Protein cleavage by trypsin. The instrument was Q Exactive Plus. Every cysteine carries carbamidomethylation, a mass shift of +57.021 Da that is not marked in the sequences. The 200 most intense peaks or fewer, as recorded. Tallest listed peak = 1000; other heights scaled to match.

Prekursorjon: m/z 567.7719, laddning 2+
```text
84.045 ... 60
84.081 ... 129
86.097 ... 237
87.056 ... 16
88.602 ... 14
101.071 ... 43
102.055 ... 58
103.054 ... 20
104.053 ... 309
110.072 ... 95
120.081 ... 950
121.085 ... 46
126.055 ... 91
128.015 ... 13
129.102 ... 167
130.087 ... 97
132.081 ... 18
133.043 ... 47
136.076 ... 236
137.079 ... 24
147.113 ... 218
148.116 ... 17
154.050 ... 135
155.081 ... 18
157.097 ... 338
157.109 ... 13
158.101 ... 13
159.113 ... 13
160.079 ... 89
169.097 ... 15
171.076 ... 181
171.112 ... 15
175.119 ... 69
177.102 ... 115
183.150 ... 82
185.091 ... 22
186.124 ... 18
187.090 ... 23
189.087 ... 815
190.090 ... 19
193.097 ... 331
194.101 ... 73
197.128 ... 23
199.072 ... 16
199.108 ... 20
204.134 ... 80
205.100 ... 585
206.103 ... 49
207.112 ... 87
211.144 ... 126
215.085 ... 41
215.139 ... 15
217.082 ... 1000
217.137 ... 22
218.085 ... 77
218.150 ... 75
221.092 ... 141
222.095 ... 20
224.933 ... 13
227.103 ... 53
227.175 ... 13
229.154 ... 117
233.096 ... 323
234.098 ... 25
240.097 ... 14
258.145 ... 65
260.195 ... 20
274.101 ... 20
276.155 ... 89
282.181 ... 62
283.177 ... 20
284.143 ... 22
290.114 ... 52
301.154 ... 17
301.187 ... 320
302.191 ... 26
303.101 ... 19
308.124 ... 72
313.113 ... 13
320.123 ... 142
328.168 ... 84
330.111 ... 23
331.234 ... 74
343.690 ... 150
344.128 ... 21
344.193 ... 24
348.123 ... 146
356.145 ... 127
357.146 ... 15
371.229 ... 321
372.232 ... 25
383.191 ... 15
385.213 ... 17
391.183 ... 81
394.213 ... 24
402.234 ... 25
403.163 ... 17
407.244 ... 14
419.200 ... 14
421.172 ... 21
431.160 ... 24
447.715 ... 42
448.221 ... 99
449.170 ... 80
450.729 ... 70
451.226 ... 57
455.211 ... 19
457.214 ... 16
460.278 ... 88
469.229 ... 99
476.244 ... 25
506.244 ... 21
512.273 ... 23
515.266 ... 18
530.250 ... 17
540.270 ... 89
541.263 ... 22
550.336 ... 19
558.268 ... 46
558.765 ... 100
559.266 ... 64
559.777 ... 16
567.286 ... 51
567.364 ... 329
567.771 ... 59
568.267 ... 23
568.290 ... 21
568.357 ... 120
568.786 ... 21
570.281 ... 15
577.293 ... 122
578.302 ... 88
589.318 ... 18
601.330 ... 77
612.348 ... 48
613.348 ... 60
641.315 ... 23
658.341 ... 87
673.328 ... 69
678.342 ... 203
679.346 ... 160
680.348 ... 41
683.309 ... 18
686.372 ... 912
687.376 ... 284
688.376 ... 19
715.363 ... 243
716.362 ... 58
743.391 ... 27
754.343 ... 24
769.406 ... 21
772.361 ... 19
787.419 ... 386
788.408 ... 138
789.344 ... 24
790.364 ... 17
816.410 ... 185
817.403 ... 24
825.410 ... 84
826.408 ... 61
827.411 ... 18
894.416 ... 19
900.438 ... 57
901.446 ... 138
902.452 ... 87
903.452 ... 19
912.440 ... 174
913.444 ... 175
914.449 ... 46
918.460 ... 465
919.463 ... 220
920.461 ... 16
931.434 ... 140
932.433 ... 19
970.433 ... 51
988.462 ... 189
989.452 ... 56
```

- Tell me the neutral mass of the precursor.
  1133.529 Da, calculated as (m/z − 1.00728) × 2.

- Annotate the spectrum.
  147.113 → y1
218.150 → y2
331.234 → y3
460.278 → y4
589.318 → y5
686.372 → y6
343.690 → y6^2
787.419 → y7
394.213 → y7^2
918.460 → y8
217.082 → b2
348.123 → b3
449.170 → b4
129.102 → y1-H2O
130.087 → y1-NH3
769.406 → y7-H2O
450.729 → y8-H2O^2
199.072 → b2-H2O
330.111 → b3-H2O
431.160 → b4-H2O
189.087 → a2
421.172 → a4
558.765 → prec-H2O^2
567.771 → prec^2
356.145 → int(PEE)
469.229 → int(PEEL)
540.270 → int(PEELA)
84.045 → imm. E-H2O
84.081 → imm. K-NH3
86.097 → imm. L/I
102.055 → imm. E
104.053 → imm. M
148.116 → y1+i
190.090 → a2+i
218.085 → b2+i
344.193 → y6^2+i
357.146 → int(PEE)+i
451.226 → y8-H2O^2+i
559.266 → prec-H2O^2+i
687.376 → y6+i
688.376 → y6+2i
919.463 → y8+i
920.461 → y8+2i

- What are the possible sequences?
  SEMTPEELAK (secure, 99%)
Further peaks fit a co-eluting peptide: GYSFTTTAER (2+, m/z 566.77): y1 175.119, b2 221.092, b3 308.124, y4 476.244, y5 577.293, y6 678.342, y7 825.410, y8 912.440